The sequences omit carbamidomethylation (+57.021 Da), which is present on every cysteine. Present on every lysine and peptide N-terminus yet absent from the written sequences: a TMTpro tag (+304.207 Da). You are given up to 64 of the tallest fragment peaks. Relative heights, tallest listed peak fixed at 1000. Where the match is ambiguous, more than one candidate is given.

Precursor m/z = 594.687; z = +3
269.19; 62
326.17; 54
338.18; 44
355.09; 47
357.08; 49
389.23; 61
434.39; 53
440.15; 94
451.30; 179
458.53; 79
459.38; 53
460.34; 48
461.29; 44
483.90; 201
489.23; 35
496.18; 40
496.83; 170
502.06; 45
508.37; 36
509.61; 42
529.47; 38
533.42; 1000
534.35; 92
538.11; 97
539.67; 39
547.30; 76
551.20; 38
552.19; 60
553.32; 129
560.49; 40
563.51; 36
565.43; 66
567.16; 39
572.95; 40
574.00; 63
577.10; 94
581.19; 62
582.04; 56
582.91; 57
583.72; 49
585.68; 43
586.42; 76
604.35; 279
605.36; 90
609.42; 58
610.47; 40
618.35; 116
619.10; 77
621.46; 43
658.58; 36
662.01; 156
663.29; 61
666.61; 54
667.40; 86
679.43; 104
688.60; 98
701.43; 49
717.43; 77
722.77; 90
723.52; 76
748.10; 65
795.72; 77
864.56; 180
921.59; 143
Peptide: ISQAYVVLGSATLR (prob. 90%)
Modified residues: only the fixed ones; Calculated mass: 1781.0372 Da; Cleavages seen: 6 of 13; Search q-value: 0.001; From protein: DnaJ homolog subfamily C member 30, mitochondrial (DNAJC30, Q96LL9); Organism: Homo sapiens; Observed mass: 1781.039 Da
Matched peaks:
533.42: b7 2+
604.35: y6
483.90: b6 2+
662.01: b10 2+
618.35: b9 2+
688.60: b11-H2O 2+
717.43: y7
547.30: y5
389.23: y3

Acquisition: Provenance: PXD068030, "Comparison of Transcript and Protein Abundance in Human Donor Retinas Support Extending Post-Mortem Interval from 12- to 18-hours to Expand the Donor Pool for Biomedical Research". Sample source (organism): Homo sapiens. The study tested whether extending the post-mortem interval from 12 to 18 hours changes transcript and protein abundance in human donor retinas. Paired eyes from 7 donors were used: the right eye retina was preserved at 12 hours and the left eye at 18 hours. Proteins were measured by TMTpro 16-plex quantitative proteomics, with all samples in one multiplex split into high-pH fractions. Conditions of this sample: material: retina (macular punch inferior to fovea); mixed in multiplex: post-mortem interval 12 h and 18 h, 7 donors; fraction: high pH fraction 32% acetonitrile. Proteins were proteolysed with trypsin. Fragmentation was carried out by CID, with Orbitrap Eclipse as the instrument. The fragment scans are low resolution (about ±0.5 m/z).